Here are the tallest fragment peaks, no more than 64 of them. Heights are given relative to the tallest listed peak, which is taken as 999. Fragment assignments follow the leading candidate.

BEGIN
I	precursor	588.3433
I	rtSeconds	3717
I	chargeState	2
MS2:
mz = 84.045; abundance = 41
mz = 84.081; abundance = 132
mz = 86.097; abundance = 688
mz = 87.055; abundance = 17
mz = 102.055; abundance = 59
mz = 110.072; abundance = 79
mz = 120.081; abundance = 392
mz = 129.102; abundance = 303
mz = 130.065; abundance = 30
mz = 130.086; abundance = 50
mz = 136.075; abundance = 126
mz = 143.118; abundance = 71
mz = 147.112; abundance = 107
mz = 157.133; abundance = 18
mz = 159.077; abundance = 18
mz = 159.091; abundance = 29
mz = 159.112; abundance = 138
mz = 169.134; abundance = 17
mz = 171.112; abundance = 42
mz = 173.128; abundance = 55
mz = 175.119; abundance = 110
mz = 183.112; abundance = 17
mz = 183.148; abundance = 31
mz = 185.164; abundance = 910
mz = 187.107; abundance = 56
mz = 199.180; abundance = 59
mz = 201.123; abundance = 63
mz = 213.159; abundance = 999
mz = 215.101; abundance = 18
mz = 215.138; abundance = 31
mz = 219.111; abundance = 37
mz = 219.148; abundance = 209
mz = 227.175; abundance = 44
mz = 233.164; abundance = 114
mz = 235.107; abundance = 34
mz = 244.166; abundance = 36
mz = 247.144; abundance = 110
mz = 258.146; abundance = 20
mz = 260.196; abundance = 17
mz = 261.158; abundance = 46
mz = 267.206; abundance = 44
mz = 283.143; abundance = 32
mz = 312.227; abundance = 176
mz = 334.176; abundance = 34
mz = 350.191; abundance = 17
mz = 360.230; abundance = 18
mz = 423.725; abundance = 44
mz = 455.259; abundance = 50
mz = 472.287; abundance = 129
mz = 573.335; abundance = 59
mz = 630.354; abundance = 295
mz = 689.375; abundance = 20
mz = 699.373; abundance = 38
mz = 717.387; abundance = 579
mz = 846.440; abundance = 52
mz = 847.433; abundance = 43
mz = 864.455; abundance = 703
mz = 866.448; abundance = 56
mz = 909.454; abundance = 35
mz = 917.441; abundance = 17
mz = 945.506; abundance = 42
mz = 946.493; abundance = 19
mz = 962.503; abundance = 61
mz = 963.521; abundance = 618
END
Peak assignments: immonium L/I 86.10; immonium F 120.08; int GT 159.08; int SL-CO 173.13; y_1 175.12; int SL-H2O 183.11; a_2 185.16; int SL 201.12; b_2 213.16; int VF-CO 219.15; int FS 235.11; int VF 247.14; b_3 312.23; int VFS 334.18; y_7-H2O^2 350.19; int IVF 360.23; y_8-H2O^2 423.73; y_4-NH3 455.26; y_4 472.29; y_5 573.34; y_6 630.35; y_7-H2O 699.37; y_7 717.39; y_8-H2O 846.44; y_8-NH3 847.43; y_8 864.46; y_9-H2O 945.51; y_9-NH3 946.49; y_9 963.52
Sequences that fit:
* VIVFSGTPSLR: confident
Error: +0.9 ppm
Matched intensity: 76%
Cleavages seen: 7 of 10
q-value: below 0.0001
Species: Nasonia vitripennis
Measured neutral mass: 1174.672 Da
Residues whose order the peaks leave open: V1-I2, P8-L10

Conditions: The sample derives from Nasonia vitripennis. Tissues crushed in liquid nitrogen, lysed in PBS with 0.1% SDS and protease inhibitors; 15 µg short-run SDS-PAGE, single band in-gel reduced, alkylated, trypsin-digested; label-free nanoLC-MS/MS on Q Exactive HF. Peptides were produced with trypsin as the protease. Instrument: Q Exactive HF.